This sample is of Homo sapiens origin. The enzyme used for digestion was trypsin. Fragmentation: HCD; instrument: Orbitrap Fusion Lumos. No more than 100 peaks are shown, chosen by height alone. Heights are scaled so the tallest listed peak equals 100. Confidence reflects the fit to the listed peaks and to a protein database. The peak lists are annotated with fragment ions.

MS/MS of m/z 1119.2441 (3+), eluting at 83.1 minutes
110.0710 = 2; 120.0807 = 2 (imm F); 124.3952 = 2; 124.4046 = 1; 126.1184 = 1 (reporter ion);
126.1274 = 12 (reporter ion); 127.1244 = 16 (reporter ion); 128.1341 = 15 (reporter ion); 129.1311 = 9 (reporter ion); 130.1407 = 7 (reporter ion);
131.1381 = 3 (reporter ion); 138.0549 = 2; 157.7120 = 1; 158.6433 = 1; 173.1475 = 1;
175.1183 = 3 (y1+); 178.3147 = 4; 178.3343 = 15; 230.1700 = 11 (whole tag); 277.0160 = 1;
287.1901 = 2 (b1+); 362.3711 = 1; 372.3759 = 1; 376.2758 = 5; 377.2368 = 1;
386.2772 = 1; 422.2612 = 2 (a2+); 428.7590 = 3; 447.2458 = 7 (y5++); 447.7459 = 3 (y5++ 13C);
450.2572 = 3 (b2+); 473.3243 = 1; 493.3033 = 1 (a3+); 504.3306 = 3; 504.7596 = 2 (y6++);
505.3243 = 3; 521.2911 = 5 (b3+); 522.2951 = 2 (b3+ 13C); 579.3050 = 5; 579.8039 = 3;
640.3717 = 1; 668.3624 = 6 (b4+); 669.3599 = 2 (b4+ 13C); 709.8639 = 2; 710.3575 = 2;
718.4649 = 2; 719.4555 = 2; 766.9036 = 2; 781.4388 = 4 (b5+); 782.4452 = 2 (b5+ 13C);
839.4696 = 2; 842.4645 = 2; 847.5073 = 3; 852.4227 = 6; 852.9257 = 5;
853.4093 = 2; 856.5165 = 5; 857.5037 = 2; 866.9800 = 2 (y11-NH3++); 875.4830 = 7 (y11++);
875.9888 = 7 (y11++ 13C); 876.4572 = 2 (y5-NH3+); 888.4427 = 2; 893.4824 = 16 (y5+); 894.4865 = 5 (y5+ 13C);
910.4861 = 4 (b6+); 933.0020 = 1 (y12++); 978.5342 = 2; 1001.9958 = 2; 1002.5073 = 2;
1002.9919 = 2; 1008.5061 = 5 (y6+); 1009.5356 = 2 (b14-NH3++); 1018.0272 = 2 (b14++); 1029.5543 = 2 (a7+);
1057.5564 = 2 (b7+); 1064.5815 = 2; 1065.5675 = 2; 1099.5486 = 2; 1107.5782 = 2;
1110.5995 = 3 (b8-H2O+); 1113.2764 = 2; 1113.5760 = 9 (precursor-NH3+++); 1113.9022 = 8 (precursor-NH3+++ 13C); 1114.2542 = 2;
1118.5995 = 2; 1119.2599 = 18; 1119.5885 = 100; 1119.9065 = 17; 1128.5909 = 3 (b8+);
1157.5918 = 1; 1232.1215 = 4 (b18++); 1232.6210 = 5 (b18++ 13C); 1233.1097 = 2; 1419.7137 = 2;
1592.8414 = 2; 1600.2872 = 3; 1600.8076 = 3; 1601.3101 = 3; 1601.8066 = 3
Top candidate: (tmt)-GYAFIEFASFEDAK(tmt)EALN(deam)SC(cam)NK(tmt)R (prob. 0.99)
Modifications: a TMT 6/10/11-plex tag on the N-terminus, a TMT 6/10/11-plex tag on K14, deamidation on N18, carbamidomethylation on C20 and a TMT 6/10/11-plex tag on K22; Bond coverage: 14 of 22; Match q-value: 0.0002; Protein: Nucleolin (NCL, P19338); Taxon: Homo sapiens